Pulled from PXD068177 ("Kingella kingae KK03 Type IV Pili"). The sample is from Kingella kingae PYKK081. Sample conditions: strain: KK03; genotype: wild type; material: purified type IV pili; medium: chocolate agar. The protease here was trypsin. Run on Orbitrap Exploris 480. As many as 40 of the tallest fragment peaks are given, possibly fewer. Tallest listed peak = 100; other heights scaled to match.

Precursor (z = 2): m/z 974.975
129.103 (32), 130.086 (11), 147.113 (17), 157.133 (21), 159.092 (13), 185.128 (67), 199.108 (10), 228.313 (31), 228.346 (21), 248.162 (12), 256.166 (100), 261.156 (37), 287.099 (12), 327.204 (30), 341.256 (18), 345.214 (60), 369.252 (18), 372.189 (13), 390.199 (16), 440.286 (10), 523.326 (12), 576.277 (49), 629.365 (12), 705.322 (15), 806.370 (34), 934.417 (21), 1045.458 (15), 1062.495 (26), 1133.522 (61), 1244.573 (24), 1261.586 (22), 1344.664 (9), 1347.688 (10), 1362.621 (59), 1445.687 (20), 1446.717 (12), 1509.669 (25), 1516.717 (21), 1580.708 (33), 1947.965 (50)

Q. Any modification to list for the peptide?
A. Yes. Modification list: oxidation on M6.

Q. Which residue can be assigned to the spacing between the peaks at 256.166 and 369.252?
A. The distance between the peaks is 113.086, which fits the residue mass of leucine or isoleucine (L/I), 113.084.

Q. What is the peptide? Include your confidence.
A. LAALAM(+15.99)TQAQQTEWENK
ID confidence: near certain

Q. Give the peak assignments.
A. b3 (256.166) | b2 (185.128) | y9 (1133.522) | y11 (1362.621) | y4 (576.277) | y2 (261.156) | y6 (806.370) | y13 (1580.708) | y1-H2O (129.103) | internal-AALA (327.204) | y8 (1062.495) | y12 (1509.669) | y10 (1261.586) | y7 (934.417) | a2 (157.133) | b4 (369.252) | a4 (341.256) | y1 (147.113) | y3 (390.199) | y5 (705.322) | y8-NH3 (1045.458) | imm W (159.092) | y3-H2O (372.189) | b6-CH4SO (523.326) | y1-NH3 (130.086) | b5 (440.286)